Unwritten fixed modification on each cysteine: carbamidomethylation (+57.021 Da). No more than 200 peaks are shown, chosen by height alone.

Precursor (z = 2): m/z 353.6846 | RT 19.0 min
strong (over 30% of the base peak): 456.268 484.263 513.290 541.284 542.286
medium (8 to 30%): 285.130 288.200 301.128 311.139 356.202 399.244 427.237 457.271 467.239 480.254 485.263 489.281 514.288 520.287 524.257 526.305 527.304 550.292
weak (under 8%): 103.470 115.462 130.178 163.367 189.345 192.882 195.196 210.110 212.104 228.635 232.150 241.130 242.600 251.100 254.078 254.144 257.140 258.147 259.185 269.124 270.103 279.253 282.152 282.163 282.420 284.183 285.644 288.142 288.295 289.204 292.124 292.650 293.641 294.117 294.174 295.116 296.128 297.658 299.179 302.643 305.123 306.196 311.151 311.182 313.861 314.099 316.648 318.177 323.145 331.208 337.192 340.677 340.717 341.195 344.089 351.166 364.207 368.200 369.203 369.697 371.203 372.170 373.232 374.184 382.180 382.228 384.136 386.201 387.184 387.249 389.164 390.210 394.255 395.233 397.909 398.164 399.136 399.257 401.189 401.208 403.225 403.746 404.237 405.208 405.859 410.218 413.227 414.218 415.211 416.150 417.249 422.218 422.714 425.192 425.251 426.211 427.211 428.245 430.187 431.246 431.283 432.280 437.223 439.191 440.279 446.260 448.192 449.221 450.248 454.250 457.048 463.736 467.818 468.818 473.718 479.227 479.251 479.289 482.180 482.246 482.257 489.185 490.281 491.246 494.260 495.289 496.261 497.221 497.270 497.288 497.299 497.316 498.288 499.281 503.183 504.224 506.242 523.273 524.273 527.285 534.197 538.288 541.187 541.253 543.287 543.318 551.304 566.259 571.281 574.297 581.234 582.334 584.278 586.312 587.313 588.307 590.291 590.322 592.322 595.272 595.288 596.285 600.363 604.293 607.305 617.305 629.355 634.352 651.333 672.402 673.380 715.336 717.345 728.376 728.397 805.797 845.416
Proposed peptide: not identified

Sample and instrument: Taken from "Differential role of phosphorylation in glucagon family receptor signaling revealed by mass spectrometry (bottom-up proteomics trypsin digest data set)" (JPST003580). Species: Homo sapiens. Recorded for this sample: strain: FreeStyle 293-F; material: cells; treatment: biotinylated GCGR antagonist; dose: 1 µM; time: 10 min. Cleavage enzyme: trypsin.